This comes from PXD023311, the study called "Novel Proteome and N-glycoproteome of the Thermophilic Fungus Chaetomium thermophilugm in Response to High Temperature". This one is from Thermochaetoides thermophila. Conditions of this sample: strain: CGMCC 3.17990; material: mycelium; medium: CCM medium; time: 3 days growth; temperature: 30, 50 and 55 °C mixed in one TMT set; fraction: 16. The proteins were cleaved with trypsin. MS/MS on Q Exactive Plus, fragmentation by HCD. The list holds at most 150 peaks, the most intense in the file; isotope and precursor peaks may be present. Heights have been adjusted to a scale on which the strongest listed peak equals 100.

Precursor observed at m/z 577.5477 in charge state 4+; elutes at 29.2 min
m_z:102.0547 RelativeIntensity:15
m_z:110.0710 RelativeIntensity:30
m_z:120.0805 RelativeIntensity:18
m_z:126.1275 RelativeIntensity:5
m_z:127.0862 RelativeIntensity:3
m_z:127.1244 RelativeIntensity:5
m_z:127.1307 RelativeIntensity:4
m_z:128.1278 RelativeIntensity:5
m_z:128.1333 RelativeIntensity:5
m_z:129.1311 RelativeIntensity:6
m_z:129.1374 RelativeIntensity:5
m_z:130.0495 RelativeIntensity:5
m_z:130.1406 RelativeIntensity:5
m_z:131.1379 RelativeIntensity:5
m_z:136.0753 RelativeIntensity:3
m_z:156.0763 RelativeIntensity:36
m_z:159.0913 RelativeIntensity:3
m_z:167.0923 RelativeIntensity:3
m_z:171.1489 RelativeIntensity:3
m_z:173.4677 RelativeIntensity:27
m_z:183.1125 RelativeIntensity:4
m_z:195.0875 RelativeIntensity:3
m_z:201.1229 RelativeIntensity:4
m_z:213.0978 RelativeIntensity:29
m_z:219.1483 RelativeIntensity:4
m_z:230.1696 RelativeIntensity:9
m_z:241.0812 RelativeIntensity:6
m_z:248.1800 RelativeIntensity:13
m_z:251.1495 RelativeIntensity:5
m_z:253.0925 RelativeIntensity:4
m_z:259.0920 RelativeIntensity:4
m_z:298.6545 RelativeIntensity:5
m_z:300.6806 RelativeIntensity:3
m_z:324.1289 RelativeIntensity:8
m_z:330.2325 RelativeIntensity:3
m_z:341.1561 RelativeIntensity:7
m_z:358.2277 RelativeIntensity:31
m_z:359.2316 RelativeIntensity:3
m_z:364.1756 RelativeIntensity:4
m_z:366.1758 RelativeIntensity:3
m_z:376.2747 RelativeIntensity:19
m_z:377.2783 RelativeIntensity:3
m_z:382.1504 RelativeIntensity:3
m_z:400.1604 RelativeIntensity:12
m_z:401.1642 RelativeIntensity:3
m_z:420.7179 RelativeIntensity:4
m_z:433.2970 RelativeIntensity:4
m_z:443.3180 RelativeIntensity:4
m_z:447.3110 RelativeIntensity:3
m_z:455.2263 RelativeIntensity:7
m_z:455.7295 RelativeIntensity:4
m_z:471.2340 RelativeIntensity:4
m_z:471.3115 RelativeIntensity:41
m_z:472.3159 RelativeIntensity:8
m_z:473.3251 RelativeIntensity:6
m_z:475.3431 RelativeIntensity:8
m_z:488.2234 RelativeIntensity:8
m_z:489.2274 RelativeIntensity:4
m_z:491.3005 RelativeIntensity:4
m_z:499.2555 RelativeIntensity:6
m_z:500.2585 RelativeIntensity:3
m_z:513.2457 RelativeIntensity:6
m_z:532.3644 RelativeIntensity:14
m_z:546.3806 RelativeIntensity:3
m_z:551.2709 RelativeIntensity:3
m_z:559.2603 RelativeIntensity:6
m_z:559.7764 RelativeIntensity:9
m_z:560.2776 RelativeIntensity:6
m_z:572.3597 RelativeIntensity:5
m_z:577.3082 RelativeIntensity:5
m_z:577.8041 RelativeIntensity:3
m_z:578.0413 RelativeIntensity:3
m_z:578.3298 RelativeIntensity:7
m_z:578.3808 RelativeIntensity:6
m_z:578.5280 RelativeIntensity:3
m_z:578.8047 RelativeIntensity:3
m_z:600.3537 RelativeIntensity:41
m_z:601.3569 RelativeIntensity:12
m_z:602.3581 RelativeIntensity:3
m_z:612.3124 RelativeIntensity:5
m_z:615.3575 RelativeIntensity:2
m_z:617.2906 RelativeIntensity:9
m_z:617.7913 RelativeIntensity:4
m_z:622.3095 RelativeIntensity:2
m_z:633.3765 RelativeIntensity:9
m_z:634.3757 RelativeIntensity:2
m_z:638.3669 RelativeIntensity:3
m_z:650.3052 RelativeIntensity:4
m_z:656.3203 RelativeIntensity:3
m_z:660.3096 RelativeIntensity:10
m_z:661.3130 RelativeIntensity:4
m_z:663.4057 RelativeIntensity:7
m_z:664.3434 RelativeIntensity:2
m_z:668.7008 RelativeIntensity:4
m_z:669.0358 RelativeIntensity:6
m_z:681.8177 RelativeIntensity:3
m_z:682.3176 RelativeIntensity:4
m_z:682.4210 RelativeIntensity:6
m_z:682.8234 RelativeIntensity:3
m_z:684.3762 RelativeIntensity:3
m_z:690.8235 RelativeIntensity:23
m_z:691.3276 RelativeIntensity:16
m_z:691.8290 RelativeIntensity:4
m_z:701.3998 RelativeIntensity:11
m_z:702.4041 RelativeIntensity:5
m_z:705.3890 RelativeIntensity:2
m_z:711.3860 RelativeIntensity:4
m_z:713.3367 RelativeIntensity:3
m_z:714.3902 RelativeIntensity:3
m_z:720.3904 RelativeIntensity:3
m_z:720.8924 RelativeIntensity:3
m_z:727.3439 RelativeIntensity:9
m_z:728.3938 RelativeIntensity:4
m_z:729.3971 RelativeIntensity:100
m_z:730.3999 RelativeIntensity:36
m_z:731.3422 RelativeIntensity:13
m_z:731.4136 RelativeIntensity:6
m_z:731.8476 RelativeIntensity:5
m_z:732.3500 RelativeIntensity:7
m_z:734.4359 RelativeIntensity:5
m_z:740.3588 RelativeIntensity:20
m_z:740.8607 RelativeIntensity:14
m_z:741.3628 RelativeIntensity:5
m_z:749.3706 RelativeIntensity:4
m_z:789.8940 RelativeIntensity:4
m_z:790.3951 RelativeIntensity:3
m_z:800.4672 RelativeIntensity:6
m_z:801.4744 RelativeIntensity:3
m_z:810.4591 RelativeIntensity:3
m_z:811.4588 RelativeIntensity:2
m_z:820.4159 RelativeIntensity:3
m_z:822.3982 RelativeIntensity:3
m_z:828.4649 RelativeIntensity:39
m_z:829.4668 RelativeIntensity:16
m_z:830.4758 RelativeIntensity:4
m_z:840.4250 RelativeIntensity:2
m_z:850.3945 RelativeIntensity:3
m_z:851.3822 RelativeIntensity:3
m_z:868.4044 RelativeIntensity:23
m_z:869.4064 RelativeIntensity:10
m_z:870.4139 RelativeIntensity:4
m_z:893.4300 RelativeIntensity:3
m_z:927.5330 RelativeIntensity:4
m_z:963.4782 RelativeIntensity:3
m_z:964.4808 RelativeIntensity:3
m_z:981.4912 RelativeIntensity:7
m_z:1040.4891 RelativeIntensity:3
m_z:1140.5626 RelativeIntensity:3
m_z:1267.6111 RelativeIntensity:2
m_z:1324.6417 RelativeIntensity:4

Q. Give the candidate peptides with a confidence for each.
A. (tmt)-QLEEVVFDHLHATAFQGH
P(correct): 0.99

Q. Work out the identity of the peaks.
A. 156.0763 y1 +H; 213.0978 y2 +G; 341.1561 y3 +Q; 488.2234 y4 +F; 559.2603 y5 +A; 660.3096 y6 +T; 731.3422 y7 +A; 366.1758 y7 2+; 868.4044 y8 +H; 981.4912 y9 +L; 559.7764 y10 2+ +H; 617.2906 y11 2+ +D; 690.8235 y12 2+ +F; 740.3588 y13 2+ +V; 789.8940 y14 2+ +V; 358.2277 b1 +(tmt)-Q; 471.3115 b2 +L; 600.3537 b3 +E; 729.3971 b4 +E; 828.4649 b5 +V; 927.5330 b6 +V; 720.3904 b10 2+; 195.0875 y2-H2O; 324.1289 y3-NH3; 713.3367 y7-H2O; 850.3945 y8-H2O; 851.3822 y8-NH3; 963.4782 y9-H2O; 681.8177 y12-H2O 2+; 682.3176 y12-NH3 2+; 711.3860 b4-H2O; 810.4591 b5-H2O; 330.2325 a1; 443.3180 a2; 572.3597 a3; 701.3998 a4; 800.4672 a5; 241.0812 EE-H2O internal; 251.1495 HL internal; 253.0925 DH internal; 259.0920 EE internal; 400.1604 FDH internal; 513.2457 FDHL internal; 102.0547 immonium E; 110.0710 immonium H; 120.0805 immonium F; 230.1696 tag ion; 126.1275 reporter ion; 127.1244 reporter ion; 127.1307 reporter ion; 128.1278 reporter ion; 128.1333 reporter ion; 129.1311 reporter ion; 129.1374 reporter ion; 130.1406 reporter ion; 131.1379 reporter ion; 359.2316 b1 iso1; 401.1642 FDH internal iso1; 472.3159 b2 iso1; 489.2274 y4 iso1; 560.2776 y10 2+ iso1; 601.3569 b3 iso1; 602.3581 b3 iso2; 617.7913 y11 2+ iso1; 661.3130 y6 iso1; 682.8234 y12-NH3 2+ iso1; 691.3276 y12 2+ iso1; 691.8290 y12 2+ iso2; 702.4041 a4 iso1; 720.8924 b10 2+ iso1; 730.3999 b4 iso1; 732.3500 y7 iso1; 740.8607 y13 2+ iso1; 741.3628 y13 2+ iso2; 790.3951 y14 2+ iso1; 801.4744 a5 iso1; 811.4588 b5-H2O iso1; 829.4668 b5 iso1; 830.4758 b5 iso2; 869.4064 y8 iso1; 870.4139 y8 iso2; 964.4808 y9-H2O iso1